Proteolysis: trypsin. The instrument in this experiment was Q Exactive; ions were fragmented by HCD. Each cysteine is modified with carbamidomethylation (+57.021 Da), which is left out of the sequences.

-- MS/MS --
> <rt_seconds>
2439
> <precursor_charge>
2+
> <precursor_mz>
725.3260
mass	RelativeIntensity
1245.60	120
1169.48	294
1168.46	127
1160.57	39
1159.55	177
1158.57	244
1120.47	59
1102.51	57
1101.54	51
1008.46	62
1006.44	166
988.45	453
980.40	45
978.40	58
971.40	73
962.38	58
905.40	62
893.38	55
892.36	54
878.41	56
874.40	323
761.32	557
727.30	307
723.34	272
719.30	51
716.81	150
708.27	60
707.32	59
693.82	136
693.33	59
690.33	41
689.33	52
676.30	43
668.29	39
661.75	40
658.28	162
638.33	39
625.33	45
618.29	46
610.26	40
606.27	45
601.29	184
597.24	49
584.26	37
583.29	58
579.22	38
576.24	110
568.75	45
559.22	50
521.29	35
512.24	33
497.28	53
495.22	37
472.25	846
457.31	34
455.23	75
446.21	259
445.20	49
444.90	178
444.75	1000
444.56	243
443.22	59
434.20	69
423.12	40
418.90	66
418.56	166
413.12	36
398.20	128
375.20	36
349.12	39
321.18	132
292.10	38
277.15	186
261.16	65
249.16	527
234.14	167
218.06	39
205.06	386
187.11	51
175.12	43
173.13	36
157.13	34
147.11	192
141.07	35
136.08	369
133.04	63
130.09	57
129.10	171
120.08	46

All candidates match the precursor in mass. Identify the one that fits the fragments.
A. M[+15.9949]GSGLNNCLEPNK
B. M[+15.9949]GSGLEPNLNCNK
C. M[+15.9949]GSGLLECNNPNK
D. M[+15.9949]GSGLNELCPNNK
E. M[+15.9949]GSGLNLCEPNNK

E fits best. Counting the matched b and y ions gives 11 for A, 9 for B, 11 for C, 14 for D and 17 for E.

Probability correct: 99%
Peak assignments: y4 472.25, y6 761.32, y8 988.45, b2 205.06, y7 874.40, y10 1158.57, y1 147.11, y5 601.29, y1-H2O 129.10, precursor-NH3 2+ 716.81, b5-CH4SO 398.20, y11 1245.60, b6 576.24, y4-NH3 455.23, y2 261.16, C(cam) immonium 133.04, precursor-CH4SO 2+ 693.33, y5-H2O 583.29, b9 978.40, y1-NH3 130.09, b7 689.33, y9 1101.54, b6-NH3 559.22, b7-CH4SO 625.33, b4 349.12, b3 292.10, y5-NH3 584.26, y3 375.20, b2-CH4SO 141.07, b6-CH4SO 512.24